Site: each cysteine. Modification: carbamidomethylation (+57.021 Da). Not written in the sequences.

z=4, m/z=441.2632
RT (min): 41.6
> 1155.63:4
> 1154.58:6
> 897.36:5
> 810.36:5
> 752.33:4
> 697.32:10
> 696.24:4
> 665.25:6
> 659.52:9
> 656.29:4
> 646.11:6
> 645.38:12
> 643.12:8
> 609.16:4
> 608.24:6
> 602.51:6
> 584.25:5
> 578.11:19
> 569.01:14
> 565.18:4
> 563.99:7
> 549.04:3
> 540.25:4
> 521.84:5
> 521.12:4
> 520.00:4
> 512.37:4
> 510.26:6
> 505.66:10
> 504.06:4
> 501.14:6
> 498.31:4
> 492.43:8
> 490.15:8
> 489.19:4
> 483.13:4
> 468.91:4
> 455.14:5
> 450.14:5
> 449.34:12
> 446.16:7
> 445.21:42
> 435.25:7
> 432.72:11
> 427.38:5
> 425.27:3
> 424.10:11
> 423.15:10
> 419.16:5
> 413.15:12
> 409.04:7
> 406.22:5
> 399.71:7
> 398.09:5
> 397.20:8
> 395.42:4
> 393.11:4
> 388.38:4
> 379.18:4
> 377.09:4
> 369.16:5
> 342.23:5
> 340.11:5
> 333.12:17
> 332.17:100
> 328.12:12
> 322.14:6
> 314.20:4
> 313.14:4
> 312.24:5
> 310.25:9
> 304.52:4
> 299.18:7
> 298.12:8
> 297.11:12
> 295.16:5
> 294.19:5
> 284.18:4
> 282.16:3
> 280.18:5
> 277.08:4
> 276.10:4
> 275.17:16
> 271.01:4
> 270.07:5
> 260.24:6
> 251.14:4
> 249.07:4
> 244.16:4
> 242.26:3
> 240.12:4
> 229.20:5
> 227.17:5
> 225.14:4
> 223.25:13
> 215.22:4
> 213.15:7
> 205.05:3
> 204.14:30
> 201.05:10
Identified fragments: 204.14: y2 +GK, 275.17: y3 +A, 332.17: y4 +G, 445.21: y5 +L, 223.25: y5++, 608.24: y6 +Y, 665.25: y7 +G, 752.33: y8 +S, 697.32: b6, 449.34: b8++ +TV, 505.66: b9++ +L, 578.11: b11++ +SG, 659.52: b12++ +Y, 569.01: b11-H2O++, 446.16: y5 13C
First choice: MKKIPVTVLSGYLGAGK, secure, 99%
PTMs: none | Error: +0.8 ppm | Backbone bonds with an ion: 9 of 16 | Protein: Zinc chaperone YciC (yciC, P94400) | Protein positions: 1-17 | Measured neutral mass: 1761.024 Da

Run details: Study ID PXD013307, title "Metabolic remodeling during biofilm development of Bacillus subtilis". The sample material stems from Bacillus subtilis subsp. subtilis NCIB 3610 = ATCC 6051 = DSM 10. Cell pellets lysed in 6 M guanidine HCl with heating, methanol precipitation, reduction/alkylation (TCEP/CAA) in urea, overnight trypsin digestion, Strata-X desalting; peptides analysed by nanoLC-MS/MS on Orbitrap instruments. The protease here was trypsin. Which fragmentation method? HCD. MS2 resolution: low (0.5 m/z tolerance).